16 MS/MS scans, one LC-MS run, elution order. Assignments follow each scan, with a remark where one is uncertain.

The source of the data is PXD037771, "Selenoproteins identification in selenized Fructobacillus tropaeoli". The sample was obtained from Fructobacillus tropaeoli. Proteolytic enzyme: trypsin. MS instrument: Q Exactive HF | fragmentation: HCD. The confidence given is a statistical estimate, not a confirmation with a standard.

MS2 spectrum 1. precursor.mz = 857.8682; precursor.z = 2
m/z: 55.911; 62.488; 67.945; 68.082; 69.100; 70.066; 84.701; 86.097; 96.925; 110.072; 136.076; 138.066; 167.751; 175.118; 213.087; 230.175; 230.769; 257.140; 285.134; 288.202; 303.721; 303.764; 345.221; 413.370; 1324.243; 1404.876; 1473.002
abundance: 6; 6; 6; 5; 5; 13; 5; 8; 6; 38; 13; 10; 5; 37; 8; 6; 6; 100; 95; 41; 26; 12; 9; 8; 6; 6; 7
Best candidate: HFPDEAAEQDDDAVR (0.60)
Ions assigned:
70.066  immonium P
110.072  immonium H
175.118  y1
213.087  int. PD
257.140  a2
285.134  b2
345.221  y3

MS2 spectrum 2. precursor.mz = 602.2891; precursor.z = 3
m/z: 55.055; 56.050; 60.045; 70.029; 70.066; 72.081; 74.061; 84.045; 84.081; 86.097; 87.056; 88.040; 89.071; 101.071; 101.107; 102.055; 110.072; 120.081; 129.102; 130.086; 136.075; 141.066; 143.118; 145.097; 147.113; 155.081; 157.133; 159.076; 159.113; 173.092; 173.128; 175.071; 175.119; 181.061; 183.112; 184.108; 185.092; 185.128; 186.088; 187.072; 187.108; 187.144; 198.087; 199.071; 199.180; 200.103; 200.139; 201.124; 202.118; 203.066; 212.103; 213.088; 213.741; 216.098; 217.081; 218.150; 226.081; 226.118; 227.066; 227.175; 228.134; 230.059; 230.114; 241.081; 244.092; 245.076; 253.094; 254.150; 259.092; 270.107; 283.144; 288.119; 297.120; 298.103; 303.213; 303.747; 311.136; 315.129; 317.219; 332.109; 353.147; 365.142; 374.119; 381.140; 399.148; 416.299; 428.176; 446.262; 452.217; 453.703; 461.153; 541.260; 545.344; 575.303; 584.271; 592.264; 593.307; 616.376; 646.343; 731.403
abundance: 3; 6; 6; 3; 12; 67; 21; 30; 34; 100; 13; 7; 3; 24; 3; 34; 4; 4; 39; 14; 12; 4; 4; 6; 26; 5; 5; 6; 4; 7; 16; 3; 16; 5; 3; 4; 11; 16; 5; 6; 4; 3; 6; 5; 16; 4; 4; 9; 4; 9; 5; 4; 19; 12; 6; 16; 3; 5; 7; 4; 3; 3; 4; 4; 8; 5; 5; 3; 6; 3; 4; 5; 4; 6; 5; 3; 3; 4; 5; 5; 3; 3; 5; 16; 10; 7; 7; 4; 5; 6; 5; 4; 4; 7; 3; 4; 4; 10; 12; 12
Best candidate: QDATVSDEEVDAEIKR (0.99)
Elemental formula: C73H121N21O32
Protein's organism: Fructobacillus tropaeoli
Ions assigned:
60.045  immonium S
72.081  immonium V
74.061  immonium T
84.045  immonium E-18
84.081  immonium K-17
86.097  immonium L/I
88.040  immonium D
101.071  a1
101.107  immonium K
102.055  immonium E
175.119  y1
200.139  y3-17^2
216.098  a2
226.081  b2-18
227.066  b2-17
244.092  b2
270.107  int. DAT-18
288.119  int. DAT
297.120  b3-18
298.103  b3-17
303.213  y2
315.129  b3
332.109  int. SDE
374.119  int. DEE
399.148  b4-17
416.299  y3
461.153  int. SDEE
545.344  y4
584.271  b6-18
616.376  y5
731.403  y6
Apparently also in the isolation window: QTTNLAEEVAK (2+), giving y1 147.113, y2 218.150, b2 230.114, y3 317.219, y4 446.262, y5 575.303, y6 646.343

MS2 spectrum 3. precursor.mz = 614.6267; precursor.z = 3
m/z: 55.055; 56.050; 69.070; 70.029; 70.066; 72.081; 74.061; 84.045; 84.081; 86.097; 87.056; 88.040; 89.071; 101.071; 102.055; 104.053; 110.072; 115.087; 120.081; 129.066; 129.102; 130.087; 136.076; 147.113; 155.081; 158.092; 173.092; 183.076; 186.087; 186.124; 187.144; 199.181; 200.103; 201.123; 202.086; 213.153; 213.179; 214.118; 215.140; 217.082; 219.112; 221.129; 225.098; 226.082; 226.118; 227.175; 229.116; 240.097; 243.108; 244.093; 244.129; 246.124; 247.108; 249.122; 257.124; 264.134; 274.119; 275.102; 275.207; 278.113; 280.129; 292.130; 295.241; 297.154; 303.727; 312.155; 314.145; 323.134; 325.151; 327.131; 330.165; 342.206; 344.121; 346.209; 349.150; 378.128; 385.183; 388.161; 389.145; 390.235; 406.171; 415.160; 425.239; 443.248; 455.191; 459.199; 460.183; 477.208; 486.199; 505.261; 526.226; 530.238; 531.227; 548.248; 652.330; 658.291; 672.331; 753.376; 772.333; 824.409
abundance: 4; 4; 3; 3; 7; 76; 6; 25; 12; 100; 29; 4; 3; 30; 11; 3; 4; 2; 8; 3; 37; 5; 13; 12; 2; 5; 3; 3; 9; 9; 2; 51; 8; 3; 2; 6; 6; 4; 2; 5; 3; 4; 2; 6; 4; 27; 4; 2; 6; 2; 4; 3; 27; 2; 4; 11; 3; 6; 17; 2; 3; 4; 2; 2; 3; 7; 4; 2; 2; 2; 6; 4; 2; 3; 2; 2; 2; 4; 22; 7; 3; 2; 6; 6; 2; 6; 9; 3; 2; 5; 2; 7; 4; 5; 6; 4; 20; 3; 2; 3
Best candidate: QYNAAQNVEATFDDKK (0.99)
Elemental formula: C79H120N22O29
Protein's organism: Fructobacillus tropaeoli
Ions assigned:
72.081  immonium V
74.061  y1^2
84.045  immonium E-18
84.081  immonium K-17
87.056  immonium N
88.040  immonium D
101.071  a1
102.055  immonium E
120.081  immonium F
129.102  y1-18
130.087  y1-17
136.076  immonium Y
147.113  y1
244.129  y4-18^2
257.124  int. NAA
264.134  a2
274.119  b2-18
275.102  b2-17
275.207  y2
292.130  b2
314.145  int. AQN
349.150  int. YNA
378.128  int. FDD
385.183  int. NAAQ
388.161  b3-18
389.145  b3-17
390.235  y3
406.171  b3
459.199  b4-18
460.183  b4-17
477.208  b4
505.261  y4
530.238  b5-18
548.248  b5
652.330  y5
658.291  b6-18
753.376  y6
772.333  b7-18
824.409  y7

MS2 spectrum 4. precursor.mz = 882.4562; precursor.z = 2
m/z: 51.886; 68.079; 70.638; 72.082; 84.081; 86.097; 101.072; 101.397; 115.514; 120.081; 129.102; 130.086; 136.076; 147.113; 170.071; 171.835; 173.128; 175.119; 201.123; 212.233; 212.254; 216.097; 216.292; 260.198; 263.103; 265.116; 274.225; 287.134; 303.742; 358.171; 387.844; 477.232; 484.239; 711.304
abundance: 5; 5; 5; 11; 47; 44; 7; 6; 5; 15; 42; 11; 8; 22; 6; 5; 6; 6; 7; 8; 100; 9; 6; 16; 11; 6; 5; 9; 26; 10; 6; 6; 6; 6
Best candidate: KNDFEKPMDLTNAIK (0.60)
Ions assigned:
84.081  immonium K-17
86.097  immonium L/I
120.081  immonium F
129.102  y1-18
130.086  y1-17
147.113  y1
260.198  y2
287.134  int. TNA
358.171  b3

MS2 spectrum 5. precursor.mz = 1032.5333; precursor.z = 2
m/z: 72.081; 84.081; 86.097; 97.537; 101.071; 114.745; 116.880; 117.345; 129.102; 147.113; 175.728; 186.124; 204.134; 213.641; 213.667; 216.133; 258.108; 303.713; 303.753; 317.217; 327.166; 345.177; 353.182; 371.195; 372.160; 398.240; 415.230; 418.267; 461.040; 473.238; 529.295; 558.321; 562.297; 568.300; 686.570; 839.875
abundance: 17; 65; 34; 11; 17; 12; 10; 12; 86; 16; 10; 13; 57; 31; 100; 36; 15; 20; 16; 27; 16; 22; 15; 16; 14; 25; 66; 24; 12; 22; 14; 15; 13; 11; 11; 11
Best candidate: SKEQLVNEQAYLDQTLGK (0.90)
Elemental formula: C89H146N24O32
Ions assigned:
72.081  immonium V
84.081  immonium K-17
86.097  immonium L/I
101.071  immonium Q
129.102  y1-18
147.113  y1
186.124  y2-18
204.134  y2
216.133  b2
317.217  y3
327.166  b3-18
345.177  b3
353.182  int. EQL-18
371.195  int. EQL
418.267  y4
473.238  b4
529.295  y5-17
568.300  b5-18

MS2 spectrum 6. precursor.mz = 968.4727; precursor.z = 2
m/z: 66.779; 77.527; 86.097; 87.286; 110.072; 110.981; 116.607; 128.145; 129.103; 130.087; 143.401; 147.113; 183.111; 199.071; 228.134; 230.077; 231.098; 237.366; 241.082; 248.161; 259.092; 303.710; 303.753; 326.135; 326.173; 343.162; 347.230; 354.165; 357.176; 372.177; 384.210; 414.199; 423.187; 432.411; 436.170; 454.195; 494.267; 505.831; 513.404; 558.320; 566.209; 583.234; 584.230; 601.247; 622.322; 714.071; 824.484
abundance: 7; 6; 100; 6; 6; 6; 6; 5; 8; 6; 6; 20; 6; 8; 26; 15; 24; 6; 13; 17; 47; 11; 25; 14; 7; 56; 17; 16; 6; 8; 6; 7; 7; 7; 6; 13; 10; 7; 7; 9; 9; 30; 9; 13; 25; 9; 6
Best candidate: EELNDLANTSNLGAM(ox)VTK (0.90)
Elemental formula: C79H134N22O32S
Ions assigned:
86.097  immonium L/I
129.103  y1-18
130.087  y1-17
147.113  y1
228.134  int. LN
230.077  int. ND
231.098  a2
241.082  b2-18
248.161  y2
259.092  b2
343.162  int. LND
347.230  y3
354.165  b3-18
357.176  int. ELN
372.177  b3
414.199  int. NDLA
494.267  y4
583.234  b5-18
601.247  b5
622.322  y6

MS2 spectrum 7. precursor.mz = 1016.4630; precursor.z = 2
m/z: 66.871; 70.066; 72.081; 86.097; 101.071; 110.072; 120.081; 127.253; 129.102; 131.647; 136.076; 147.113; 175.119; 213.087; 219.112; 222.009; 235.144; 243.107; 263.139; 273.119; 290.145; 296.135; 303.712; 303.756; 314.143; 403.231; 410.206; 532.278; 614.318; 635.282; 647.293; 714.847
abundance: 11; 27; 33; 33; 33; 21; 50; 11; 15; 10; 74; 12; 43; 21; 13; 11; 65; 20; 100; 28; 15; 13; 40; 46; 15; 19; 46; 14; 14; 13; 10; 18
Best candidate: VYFAGNAM(ox)SPM(ox)ALDELDR (0.90)
Elemental formula: C87H134N22O30S2
Protein's organism: Fructobacillus tropaeoli
Ions assigned:
70.066  immonium P
72.081  immonium V
86.097  immonium L/I
120.081  immonium F
136.076  immonium Y
175.119  y1
219.112  int. FA
235.144  a2
243.107  int. AGN
263.139  b2
273.119  y2-17
290.145  y2
314.143  int. AGNA
403.231  y3
410.206  b3
532.278  y4
635.282  b6-17
647.293  y5

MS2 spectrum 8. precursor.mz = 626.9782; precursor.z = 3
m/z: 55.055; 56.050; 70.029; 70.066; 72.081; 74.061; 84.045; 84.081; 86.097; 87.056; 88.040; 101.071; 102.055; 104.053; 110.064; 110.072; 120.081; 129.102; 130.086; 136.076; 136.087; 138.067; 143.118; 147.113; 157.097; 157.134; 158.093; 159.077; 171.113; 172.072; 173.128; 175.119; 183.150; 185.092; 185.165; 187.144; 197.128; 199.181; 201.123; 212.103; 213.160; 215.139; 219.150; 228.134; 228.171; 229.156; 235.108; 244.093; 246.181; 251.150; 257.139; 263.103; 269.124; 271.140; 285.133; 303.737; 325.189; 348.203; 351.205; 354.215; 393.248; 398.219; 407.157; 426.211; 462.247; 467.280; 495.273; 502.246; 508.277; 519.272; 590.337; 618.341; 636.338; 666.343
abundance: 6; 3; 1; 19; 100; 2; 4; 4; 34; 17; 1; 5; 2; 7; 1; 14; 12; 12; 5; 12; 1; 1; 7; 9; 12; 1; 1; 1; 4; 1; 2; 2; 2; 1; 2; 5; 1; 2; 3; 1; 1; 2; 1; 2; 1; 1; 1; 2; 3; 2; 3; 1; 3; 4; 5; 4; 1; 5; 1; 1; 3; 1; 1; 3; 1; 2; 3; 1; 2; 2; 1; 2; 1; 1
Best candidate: VGNPLHFPSMYQDFVK (0.99)
Elemental formula: C88H127N21O23S
Protein's organism: Fructobacillus tropaeoli
Ions assigned:
70.066  immonium P
72.081  immonium V
74.061  y1^2
84.045  immonium Q-17
84.081  immonium K-17
86.097  immonium L/I
87.056  immonium N
88.040  immonium D
101.071  immonium Q
104.053  immonium M
110.072  immonium H
120.081  immonium F
129.102  a2
130.086  y1-17
136.076  immonium Y
147.113  y1
157.097  b2
172.072  int. GN
185.092  int. PS
197.128  y3^2
212.103  int. NP
228.171  y2-18
229.156  y2-17
235.108  int. DF-28
244.093  int. QD
246.181  y2
251.150  int. LH
257.139  int. HF-28
263.103  int. DF
269.124  int. GNP
271.140  b3
285.133  int. HF
325.189  int. NPL
348.203  int. PLH
393.248  y3
398.219  int. LHF
407.157  int. YQD
462.247  int. NPLH
495.273  int. PLHF
508.277  y4
590.337  a6
618.341  b6
636.338  y5

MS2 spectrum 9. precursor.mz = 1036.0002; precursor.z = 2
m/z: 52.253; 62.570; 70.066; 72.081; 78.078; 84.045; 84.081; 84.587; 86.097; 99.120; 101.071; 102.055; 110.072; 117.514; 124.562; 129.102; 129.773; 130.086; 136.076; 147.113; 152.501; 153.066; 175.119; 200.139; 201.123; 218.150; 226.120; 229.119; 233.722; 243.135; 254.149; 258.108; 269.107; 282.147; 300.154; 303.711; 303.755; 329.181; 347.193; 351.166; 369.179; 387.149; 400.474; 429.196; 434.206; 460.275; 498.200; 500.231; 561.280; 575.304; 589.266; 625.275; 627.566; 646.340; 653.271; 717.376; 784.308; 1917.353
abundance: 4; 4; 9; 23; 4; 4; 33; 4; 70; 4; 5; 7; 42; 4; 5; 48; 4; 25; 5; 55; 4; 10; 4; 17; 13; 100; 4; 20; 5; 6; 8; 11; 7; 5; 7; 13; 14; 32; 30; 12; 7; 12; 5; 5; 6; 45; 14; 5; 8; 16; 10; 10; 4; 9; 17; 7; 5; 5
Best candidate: (pyro)-QGISM(ox)HMQTLVEAADLEAK (0.98)
Elemental formula: C87H143N23O31S2
Ions assigned:
72.081  immonium V
84.045  a1
84.081  immonium K-17
86.097  immonium L/I
101.071  immonium Q
102.055  immonium E
110.072  immonium H
129.102  y1-18
130.086  y1-17
147.113  y1
200.139  y2-18
201.123  y2-17
218.150  y2
229.119  int. VE
243.135  int. LE
254.149  a3
258.108  int. AAD
269.107  int. HM
282.147  b3
300.154  int. VEA
329.181  y3-18
347.193  y3
351.166  b4-18
369.179  b4
387.149  int. EAAD
429.196  int. ADLE
460.275  y4
498.200  b5-18
575.304  y5
625.275  a6
646.340  y6
653.271  b6
717.376  y7
784.308  b7

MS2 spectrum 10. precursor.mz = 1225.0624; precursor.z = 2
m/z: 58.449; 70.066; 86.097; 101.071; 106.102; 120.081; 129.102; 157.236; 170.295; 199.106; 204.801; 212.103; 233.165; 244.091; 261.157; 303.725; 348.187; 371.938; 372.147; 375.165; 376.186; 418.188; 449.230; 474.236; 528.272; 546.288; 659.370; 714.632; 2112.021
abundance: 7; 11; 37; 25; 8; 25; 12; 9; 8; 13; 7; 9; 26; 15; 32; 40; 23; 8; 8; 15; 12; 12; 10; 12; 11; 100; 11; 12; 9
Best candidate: LFDQQSGQMEYGMQFLPTSNK (0.90)
Elemental formula: C107H161N27O35S2
Protein's organism: Fructobacillus tropaeoli
Ions assigned:
70.066  immonium P
86.097  immonium L/I
101.071  immonium Q
120.081  immonium F
129.102  y1-18
199.106  int. PT
233.165  a2
244.091  int. DQ
261.157  b2
348.187  y3
376.186  b3
449.230  y4
528.272  y5-18
546.288  y5
659.370  y6

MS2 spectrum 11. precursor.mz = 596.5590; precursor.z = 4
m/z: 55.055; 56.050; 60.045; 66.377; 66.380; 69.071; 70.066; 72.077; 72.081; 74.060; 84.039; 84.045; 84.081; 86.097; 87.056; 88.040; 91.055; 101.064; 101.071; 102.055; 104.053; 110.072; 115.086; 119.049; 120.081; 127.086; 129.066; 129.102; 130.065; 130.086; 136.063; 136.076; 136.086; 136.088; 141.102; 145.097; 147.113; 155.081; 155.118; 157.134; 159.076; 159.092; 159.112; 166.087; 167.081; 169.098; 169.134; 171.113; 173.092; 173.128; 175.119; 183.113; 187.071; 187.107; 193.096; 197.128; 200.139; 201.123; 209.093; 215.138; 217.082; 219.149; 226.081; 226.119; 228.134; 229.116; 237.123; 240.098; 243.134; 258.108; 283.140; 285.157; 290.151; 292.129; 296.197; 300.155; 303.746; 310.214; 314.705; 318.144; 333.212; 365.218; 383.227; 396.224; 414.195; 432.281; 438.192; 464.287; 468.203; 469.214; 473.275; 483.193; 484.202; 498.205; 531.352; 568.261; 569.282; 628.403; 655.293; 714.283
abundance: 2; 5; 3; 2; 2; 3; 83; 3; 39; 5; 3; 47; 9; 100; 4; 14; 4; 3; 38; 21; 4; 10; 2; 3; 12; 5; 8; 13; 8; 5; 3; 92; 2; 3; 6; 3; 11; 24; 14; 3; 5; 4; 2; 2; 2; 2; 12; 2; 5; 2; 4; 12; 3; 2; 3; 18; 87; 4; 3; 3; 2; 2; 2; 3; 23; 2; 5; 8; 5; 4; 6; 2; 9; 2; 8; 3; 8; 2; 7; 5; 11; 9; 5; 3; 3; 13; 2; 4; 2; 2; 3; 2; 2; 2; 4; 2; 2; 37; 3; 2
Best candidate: NIGEIMHSWLEQPGYPVVSVK (0.90)
Elemental formula: C109H167N27O31S
Ions assigned:
60.045  immonium S
70.066  immonium P
72.081  immonium V
74.060  y1^2
84.045  immonium E-18
84.081  immonium K-17
86.097  immonium L/I
87.056  a1
101.071  immonium Q
102.055  immonium E
104.053  immonium M
110.072  immonium H
127.086  int. PG-28
129.102  y1-18
130.086  y1-17
136.076  immonium Y
147.113  y1
155.081  int. PG
159.076  int. GE-28
159.092  immonium W
159.112  int. VS-28
169.098  int. VS-18
169.134  int. PV-28
171.113  int. IG
187.071  int. GE
187.107  int. VS
197.128  int. PV
200.139  a2
215.138  int. EI-28
226.119  int. QP
228.134  b2
240.098  int. EQ-18
243.134  int. EI
258.108  int. EQ
283.140  int. QPG
285.157  b3
296.197  int. PVV
300.155  int. IGE
314.705  y6^2
318.144  int. PGY
333.212  y3
383.227  int. PVVS
414.195  b4
432.281  y4
473.275  y9^2
531.352  y5
628.403  y6

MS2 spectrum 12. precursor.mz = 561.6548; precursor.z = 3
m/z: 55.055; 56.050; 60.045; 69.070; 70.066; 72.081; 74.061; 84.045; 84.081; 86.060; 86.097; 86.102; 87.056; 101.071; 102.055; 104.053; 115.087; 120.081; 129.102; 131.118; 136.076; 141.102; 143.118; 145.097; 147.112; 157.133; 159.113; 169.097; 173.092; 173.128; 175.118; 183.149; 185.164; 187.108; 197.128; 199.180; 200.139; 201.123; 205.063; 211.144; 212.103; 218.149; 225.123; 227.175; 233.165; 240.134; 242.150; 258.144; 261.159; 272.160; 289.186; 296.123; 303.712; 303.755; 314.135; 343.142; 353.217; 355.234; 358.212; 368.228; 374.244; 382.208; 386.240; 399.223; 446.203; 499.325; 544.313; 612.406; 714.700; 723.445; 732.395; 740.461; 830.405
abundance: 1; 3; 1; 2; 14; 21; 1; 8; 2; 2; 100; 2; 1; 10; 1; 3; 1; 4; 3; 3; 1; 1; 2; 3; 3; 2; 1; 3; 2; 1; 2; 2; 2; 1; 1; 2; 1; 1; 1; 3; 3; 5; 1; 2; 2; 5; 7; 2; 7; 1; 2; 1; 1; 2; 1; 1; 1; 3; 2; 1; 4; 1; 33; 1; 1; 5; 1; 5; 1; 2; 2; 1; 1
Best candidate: AGLGM(ox)VDGILQLIPAAK (0.99)
Elemental formula: C75H131N19O22S
Protein's organism: Fructobacillus tropaeoli
Ions assigned:
70.066  immonium P
72.081  immonium V
74.061  y1^2
84.045  immonium Q-17
84.081  immonium K-17
86.097  immonium L/I
101.071  a2
104.053  immonium M
129.102  y1-18
141.102  int. PA-28
145.097  y3^2
147.112  y1
169.097  int. PA
183.149  int. IP-28
199.180  int. IL-28
200.139  y2-18
201.123  y2-17
205.063  int. GM(ox)
211.144  int. IP
218.149  y2
227.175  int. IL
240.134  int. PAA
242.150  b3
272.160  y3-17
289.186  y3
353.217  int. IPAA
355.234  int. ILQ
368.228  y4-18
382.208  b5-64
386.240  y4
399.223  int. DGIL
446.203  b5
499.325  y5
612.406  y6
723.445  y7-17
740.461  y7
830.405  b9

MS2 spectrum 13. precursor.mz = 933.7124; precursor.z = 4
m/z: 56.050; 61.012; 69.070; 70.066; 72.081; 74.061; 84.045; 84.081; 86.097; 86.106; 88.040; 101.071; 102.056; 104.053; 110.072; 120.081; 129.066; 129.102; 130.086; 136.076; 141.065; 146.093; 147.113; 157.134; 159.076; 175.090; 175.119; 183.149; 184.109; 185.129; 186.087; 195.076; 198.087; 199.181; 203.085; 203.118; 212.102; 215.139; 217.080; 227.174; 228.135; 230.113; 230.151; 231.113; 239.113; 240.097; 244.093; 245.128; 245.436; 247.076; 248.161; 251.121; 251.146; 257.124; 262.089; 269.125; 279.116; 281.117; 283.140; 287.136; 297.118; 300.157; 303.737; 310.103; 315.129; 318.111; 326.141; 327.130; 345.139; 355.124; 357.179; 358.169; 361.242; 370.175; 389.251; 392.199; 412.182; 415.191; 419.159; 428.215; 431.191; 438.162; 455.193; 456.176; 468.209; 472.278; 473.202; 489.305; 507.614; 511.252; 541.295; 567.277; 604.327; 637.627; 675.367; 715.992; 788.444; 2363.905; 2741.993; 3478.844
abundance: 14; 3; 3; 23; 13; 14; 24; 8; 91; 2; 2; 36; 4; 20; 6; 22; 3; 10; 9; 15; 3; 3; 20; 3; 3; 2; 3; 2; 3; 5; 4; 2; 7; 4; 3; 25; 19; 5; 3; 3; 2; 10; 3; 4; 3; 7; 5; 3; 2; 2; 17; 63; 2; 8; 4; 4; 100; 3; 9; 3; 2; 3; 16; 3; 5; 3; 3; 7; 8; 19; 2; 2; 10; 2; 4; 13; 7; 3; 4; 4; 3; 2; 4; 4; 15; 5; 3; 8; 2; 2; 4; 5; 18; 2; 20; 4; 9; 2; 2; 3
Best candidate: FMLPNAEYLIHQPMGGAAGGTQQTDMAIIADQLTK (0.90)
Elemental formula: C163H259N43O51S3
Protein's organism: Fructobacillus tropaeoli
Ions assigned:
70.066  immonium P
74.061  y1^2
84.045  immonium E-18
84.081  immonium K-17
86.097  immonium L/I
88.040  immonium D
101.071  immonium Q
102.056  immonium E
104.053  immonium M
110.072  immonium H
120.081  immonium F
129.066  int. GA
129.102  y1-18
130.086  y1-17
136.076  immonium Y
141.065  int. GT-18
147.113  y1
157.134  int. AI-28
159.076  int. GT
175.090  int. MA-28
184.109  int. PN-28
185.129  int. AI
186.087  int. NA
199.181  int. LI-28
203.085  int. MA
212.102  int. PN
215.139  int. LT
217.080  int. TD
227.174  int. LI
230.113  int. TQ
230.151  y2-18
244.093  int. DQ
247.076  int. DM
248.161  y2
251.121  a2
257.124  int. QQ
269.125  int. GTQ-18
279.116  b2
283.140  int. PNA
287.136  int. GTQ
297.118  int. NAE-18
300.157  int. IAD
315.129  int. NAE
318.111  int. DMA
327.130  int. QTD-18
345.139  int. QTD
357.179  int. DQL
358.169  int. TQQ
361.242  y3
392.199  b3
412.182  int. PNAE
415.191  int. GTQQ
419.159  int. TDMA
428.215  int. IADQ
472.278  y4-17
473.202  int. QQTD
489.305  y4
604.327  y5
675.367  y6
788.444  y7

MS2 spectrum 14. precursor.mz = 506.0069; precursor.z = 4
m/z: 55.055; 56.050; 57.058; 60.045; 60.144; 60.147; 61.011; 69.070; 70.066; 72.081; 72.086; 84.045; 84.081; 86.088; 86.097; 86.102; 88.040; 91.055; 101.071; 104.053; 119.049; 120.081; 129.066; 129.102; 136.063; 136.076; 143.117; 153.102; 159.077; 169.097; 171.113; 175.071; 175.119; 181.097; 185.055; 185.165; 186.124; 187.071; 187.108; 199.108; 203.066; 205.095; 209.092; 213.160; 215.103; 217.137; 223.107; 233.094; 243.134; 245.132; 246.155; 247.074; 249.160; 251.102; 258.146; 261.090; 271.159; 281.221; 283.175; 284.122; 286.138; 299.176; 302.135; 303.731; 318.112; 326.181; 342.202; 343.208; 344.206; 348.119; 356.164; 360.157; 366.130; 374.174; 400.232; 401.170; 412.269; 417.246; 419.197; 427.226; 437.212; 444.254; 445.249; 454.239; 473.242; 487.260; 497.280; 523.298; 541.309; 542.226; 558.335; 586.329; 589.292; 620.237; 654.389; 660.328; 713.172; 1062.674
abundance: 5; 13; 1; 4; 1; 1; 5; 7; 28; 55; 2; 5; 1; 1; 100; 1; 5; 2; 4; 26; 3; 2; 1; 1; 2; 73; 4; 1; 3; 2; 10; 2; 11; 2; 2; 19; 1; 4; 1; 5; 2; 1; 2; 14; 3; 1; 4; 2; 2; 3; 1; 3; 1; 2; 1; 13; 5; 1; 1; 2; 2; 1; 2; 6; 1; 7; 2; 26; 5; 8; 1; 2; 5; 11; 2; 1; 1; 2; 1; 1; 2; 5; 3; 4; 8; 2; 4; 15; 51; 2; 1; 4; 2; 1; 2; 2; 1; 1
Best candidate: VIMELMDAVDSYIPTPAR (0.99)
Elemental formula: C89H145N21O28S2
Protein's organism: Fructobacillus tropaeoli
Ions assigned:
60.045  immonium S
70.066  immonium P
72.081  immonium V
84.045  immonium E-18
86.097  immonium L/I
88.040  immonium D
104.053  immonium M
136.076  immonium Y
143.117  int. AV-28
159.077  int. DA-28
169.097  int. PA
171.113  int. AV
175.071  int. DS-28
175.119  y1
181.097  int. PT-18
185.055  int. DS-18
185.165  a2
187.071  int. DA
187.108  int. VD-28
199.108  int. PT
203.066  int. DS
213.160  b2
215.103  int. VD
217.137  int. IM-28
223.107  int. SY-28
233.094  int. ME-28
243.134  int. EL
245.132  int. IM
246.155  y2
247.074  int. MD
251.102  int. SY
261.090  int. ME
271.159  y5^2
284.122  int. VDS-18
286.138  int. DAV
302.135  int. VDS
318.112  int. MDA
326.181  y3-17
343.208  y3
344.206  b3
348.119  int. DSY-18
356.164  int. IME-18
360.157  int. LMD
366.130  int. DSY
374.174  int. IME
400.232  y7-18^2
427.226  y4-17
444.254  y4
445.249  a4
473.242  b4
487.260  int. IMEL
523.298  y5-18
541.309  y5
558.335  a5
586.329  b5
654.389  y6

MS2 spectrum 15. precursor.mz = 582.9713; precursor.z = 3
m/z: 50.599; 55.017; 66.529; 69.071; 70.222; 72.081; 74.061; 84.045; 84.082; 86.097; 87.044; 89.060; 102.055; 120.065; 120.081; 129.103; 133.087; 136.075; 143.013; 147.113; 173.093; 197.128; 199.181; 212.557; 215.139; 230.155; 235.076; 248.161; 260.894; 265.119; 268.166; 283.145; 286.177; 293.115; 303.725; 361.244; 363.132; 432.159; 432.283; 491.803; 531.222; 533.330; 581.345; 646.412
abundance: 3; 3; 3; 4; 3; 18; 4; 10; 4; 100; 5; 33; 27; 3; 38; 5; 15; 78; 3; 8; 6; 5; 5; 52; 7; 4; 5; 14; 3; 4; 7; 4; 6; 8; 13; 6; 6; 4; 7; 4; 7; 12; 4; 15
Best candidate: SM(ox)QSVFYEILTALTK (0.99)
Elemental formula: C79H127N17O25S
Protein's organism: Fructobacillus tropaeoli
Ions assigned:
72.081  immonium V
74.061  y1^2
84.045  immonium E-18
84.082  immonium K-17
86.097  immonium L/I
102.055  immonium E
120.081  immonium F
129.103  y1-18
136.075  immonium Y
147.113  y1
173.093  int. TA
197.128  int. LT-18
215.139  int. LT
235.076  b2
248.161  y2
265.119  int. YE-28
268.166  int. LTA-18
286.177  int. LTA
293.115  int. YE
361.244  y3
363.132  b3
432.159  b4-18
432.283  y4
531.222  b5-18
533.330  y5
646.412  y6

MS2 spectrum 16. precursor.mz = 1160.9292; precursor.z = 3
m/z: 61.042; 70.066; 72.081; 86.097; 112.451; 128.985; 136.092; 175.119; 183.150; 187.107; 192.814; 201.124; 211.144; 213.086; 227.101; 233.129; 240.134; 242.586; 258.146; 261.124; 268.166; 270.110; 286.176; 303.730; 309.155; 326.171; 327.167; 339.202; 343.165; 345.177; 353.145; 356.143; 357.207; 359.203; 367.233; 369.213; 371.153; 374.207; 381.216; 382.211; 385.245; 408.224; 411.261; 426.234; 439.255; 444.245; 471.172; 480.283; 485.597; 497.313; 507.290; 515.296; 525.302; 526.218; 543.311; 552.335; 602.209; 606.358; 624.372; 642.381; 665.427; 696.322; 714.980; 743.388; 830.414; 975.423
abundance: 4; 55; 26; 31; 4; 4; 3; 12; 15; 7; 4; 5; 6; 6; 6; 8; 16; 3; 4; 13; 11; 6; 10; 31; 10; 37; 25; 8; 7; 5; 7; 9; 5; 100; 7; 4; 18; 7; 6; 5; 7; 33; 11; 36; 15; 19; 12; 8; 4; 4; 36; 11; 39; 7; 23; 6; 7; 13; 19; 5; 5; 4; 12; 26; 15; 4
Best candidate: GTVSVVVPEEDMPYLPDGTPIDILLSPMGVPSR (0.90)
Elemental formula: C155H250N36O50S2
Protein's organism: Fructobacillus tropaeoli
Ions assigned:
70.066  immonium P
72.081  immonium V
86.097  immonium L/I
175.119  y1
183.150  int. LP-28
187.107  int. VS
201.124  int. TV
211.144  int. LP
213.086  int. PD
227.101  int. PE
233.129  int. PY-28
240.134  b3-18
258.146  b3
261.124  int. PY
268.166  int. VSV-18
270.110  int. PDG
286.176  int. VSV
326.171  int. VPE
327.167  b4-18
345.177  b4
356.143  int. PEE
359.203  y3
369.213  int. GTPI
371.153  int. PDGT
374.207  int. PYL
385.245  int. VSVV
411.261  int. LLSP
426.234  b5-18
439.255  int. PIDI
444.245  b5
471.172  int. PEED
515.296  y5
525.302  b6-18
543.311  b6
552.335  int. PIDIL
602.209  int. PEEDM
624.372  b7-18
642.381  b7
665.427  int. PIDILL
743.388  y7
830.414  y8